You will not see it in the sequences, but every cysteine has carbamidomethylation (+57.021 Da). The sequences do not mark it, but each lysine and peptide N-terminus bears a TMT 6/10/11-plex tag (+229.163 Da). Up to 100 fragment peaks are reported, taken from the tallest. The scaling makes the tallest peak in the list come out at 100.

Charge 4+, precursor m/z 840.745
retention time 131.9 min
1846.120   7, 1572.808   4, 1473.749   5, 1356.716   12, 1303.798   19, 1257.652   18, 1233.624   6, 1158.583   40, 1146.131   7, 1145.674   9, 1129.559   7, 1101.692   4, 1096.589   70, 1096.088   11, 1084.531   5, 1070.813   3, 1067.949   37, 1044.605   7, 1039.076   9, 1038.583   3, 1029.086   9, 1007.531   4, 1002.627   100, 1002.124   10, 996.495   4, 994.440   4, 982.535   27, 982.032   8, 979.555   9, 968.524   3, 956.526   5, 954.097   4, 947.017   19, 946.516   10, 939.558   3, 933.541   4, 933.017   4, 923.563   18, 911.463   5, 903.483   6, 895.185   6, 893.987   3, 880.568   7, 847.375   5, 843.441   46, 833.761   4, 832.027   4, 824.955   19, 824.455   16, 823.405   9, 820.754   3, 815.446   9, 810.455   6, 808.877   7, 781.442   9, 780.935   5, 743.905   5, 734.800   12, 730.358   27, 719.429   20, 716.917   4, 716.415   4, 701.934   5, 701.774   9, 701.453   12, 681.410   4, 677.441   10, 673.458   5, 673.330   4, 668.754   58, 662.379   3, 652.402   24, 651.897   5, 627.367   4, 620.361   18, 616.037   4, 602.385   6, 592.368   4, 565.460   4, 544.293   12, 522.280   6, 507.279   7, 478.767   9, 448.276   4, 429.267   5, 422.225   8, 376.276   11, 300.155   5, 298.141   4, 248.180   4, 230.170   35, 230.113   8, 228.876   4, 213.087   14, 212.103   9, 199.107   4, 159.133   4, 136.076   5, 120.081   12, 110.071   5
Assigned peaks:
  120.081 F immonium
  230.170 cleaved tag
  300.155 internal EGL
  376.276 y1
  429.267 b2
  544.293 b3
  602.385 internal PFK
  627.367 internal PGKD
  652.402 y8(2+)
  668.754 y12(3+)
  673.330 b4
  677.441 y4
  701.453 internal VPFK
  701.774 y13(3+)
  701.934 y9(2+)
  730.358 b5
  734.800 y14(3+)
  815.446 a6
  843.441 b6
  880.568 y10(2+)
  895.185 b19(3+)
  939.558 y20(3+)
  954.097 y11(2+)
  956.526 b7
  979.555 b14(2+)
  1002.627 y12(2+)
  1029.086 b15(2+)
  1101.692 y14(2+)
  1158.583 b9
  1257.652 b10
  1303.798 y8
  1356.716 b11
Sequence: AQDEGLLSDVVPFKVPGKDTVTK [99%]
Molecular formula: C141[13C]16H259N31[15N]4O44
Bond coverage: 15 of 22
Protein's organism: Felis catus
Neutral mass: 3358.951 Da

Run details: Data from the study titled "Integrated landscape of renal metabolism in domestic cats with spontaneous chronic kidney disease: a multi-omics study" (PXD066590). The specimen is from Felis catus. Experimental condition: material: kidney medulla. Digest: trypsin. Which instrument? Orbitrap Fusion Lumos.